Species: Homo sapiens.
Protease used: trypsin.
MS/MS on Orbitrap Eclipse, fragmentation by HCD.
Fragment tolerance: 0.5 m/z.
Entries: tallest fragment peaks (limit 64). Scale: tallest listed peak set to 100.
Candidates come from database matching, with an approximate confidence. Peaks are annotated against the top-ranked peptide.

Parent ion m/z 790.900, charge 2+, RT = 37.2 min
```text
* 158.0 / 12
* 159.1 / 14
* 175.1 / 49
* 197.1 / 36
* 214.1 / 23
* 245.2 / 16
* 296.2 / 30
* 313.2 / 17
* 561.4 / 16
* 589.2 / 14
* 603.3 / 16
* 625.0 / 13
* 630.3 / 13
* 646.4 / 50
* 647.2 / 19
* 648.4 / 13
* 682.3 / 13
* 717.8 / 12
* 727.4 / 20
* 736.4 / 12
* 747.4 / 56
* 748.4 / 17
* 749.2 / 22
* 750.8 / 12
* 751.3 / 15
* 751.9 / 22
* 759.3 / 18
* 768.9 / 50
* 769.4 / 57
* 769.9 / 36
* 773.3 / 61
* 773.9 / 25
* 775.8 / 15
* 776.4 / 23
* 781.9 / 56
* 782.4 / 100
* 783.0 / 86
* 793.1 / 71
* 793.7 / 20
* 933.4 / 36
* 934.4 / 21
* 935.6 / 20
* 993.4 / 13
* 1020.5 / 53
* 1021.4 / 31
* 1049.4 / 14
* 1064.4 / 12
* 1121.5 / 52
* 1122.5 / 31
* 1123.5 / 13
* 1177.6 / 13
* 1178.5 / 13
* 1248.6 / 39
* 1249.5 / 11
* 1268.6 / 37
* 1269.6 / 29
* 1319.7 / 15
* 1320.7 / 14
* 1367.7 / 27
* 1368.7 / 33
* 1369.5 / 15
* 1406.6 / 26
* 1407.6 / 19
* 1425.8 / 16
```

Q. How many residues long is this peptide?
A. The peptide is 16 residues long.

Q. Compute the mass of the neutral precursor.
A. Taking the proton mass 1.00728 off the m/z and then multiplying by 2 gives 1579.785 Da.

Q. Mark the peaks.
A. 158.0 = y(1)-NH3+ | 159.1 = imm W | 175.1 = y(1)+ | 197.1 = b(2)-NH3+ | 214.1 = b(2)+ | 245.2 = y(2)-NH3+ | 296.2 = b(3)-NH3+ | 313.2 = b(3)+ | 561.4 = b(5)+ or y(12)++ | 589.2 = y(7)+ | 625.0 = b(13)++ | 630.3 = b(6)-H2O+ | 646.4 = y(8)+ | 647.2 = y(8)+ M+1 | 648.4 = b(6)+ | 747.4 = y(9)+ | 748.4 = y(9)+ M+1 | 781.9 = prec-H2O++ | 933.4 = y(10)+ | 934.4 = y(10)+ M+1 | 1020.5 = y(11)+ | 1021.4 = y(11)+ M+1 | 1049.4 = b(10)+ | 1121.5 = y(12)+ | 1122.5 = y(12)+ M+1 | 1177.6 = b(12)+ | 1248.6 = b(13)+ | 1249.5 = b(13)+ M+1 | 1268.6 = y(13)+ | 1269.6 = y(13)+ M+1 | 1319.7 = b(14)+ | 1320.7 = b(14)+ M+1 | 1367.7 = y(14)+ | 1406.6 = b(15)+ | 1407.6 = b(15)+ M+1

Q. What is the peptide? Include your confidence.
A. {"GRVFTSWTGGGAAASR": "99%"}

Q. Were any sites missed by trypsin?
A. Cleavage was missed after R2, for a total of 1.

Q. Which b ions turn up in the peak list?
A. b2, b3, b6, b10, b12, b13, b14 and b15.

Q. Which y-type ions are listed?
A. y1, y7, y8, y9, y10, y11, y12, y13 and y14.